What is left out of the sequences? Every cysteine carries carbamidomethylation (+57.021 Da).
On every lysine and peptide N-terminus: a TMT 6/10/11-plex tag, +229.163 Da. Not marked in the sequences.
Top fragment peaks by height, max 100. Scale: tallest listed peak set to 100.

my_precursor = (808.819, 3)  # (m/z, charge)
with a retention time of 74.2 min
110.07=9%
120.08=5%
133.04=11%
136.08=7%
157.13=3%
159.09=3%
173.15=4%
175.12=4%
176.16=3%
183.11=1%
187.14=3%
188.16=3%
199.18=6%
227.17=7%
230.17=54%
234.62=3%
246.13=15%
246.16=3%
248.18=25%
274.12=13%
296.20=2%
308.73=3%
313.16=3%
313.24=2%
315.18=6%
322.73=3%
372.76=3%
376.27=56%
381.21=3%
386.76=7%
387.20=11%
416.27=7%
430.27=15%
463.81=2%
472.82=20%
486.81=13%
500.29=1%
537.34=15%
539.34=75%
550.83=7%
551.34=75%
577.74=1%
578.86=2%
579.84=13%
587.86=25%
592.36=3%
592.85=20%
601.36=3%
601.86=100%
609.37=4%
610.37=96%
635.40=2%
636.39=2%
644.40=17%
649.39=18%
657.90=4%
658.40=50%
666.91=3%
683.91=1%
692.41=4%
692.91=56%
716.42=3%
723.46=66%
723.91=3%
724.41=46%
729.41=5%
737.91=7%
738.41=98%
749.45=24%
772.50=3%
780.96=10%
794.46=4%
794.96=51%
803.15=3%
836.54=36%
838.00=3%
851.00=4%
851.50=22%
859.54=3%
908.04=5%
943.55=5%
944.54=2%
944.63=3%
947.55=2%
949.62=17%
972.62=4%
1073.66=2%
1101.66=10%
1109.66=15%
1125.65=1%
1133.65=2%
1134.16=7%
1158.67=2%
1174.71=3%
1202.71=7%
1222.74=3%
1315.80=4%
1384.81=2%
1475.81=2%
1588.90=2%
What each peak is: y1 376.27 | y2 539.34 | y3 610.37 | y4 723.46 | y5 836.54 | y6 949.62 | y7 1109.66 | y8 1222.74 | b2 2+ 322.73 | b3 772.50 | b3 2+ 386.76 | b4 859.54 | b4 2+ 430.27 | b5 972.62 | b5 2+ 486.81 | b6 1101.66 | b6 2+ 551.34 | b7 1202.71 | b7 2+ 601.86 | b8 1315.80 | b8 2+ 658.40 | b9 2+ 738.41 | b10 1588.90 | b10 2+ 794.96 | b11 2+ 851.50 | b12 2+ 908.04 | b7-H2O 2+ 592.85 | b8-H2O 2+ 649.39 | b9-H2O 2+ 729.41 | a5 944.63 | a6 1073.66 | a7 1174.71 | parent-NH3 3+ 803.15 | int. LL-CO 199.18 | int. LL 227.17 | int. IC-CO 246.13 | int. IC 274.12 | int. ICL 387.20 | int. ICLL 500.29 | imm. C(cam) 133.04 | imm. Y 136.08 | intact tag 230.17
Ranked matches:
#1 GKQSLETICLLLAYK 0.99
PTMs: only the fixed ones; Backbone bonds with an ion: 13 of 14; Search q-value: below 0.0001; Neutral mass: 2423.435 Da

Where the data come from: Sample from Mus musculus. Experimental condition: material: CD4+ T cell blasts; extract: streptavidin affinity purification; mixed: p110δ-AviTag vs control pull-down, unstimulated vs TCR-stimulated. Digestion: trypsin. Instrument = Q Exactive Plus; fragmentation = HCD.